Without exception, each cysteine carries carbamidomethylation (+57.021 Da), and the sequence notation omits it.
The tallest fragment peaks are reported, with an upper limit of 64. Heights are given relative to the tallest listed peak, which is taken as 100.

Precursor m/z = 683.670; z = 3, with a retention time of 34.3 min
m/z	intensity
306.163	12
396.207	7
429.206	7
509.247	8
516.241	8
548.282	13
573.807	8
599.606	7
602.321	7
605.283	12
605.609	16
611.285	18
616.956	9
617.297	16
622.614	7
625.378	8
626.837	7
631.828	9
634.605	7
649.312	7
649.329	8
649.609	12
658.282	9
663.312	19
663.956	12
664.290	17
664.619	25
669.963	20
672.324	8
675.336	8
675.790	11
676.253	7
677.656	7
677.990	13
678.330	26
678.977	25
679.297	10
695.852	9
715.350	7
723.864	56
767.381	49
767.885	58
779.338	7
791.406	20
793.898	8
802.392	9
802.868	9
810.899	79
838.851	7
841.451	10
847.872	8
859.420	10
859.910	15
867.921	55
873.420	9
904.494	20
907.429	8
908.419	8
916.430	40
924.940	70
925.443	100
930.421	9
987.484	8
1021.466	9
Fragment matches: 306.163 is y2 +MR | 548.282 is y4 +IE | 663.312 is y5 +D | 791.406 is y6 +K | 396.207 is y6 2+ | 904.494 is y7 +I | 573.807 is y9 2+ +EI | 723.864 is y12 2+ +GQD | 767.381 is y13 2+ +S | 810.899 is y14 2+ +S | 867.921 is y15 2+ +N | 924.940 is y16 2+ +N | 429.206 is b4 | 516.241 is b5 +S | 715.350 is y12-NH3 2+ | 802.392 is y14-NH3 2+ | 916.430 is y16-NH3 2+ | 677.656 is precursor-H2O 3+ | 677.990 is precursor-NH3 3+ | 678.330 is precursor-NH3 3+ 13C | 767.885 is y13 2+ 13C | 925.443 is y16 2+ 13C
Rank 1: SLNNSSGQDEIIKDIEMR
ID confidence: 99%
Backbone bonds with an ion: 11 of 17
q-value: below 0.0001
Neutral mass: 2047.988 Da

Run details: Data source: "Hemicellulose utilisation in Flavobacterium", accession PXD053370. Source organism: Flavobacterium sp. F52. Sample details: strain: DSM2064 (UW101); material: whole cells; medium: minimal A medium with xyloglucan. Proteins were proteolysed with trypsin. Instrument: Orbitrap Fusion.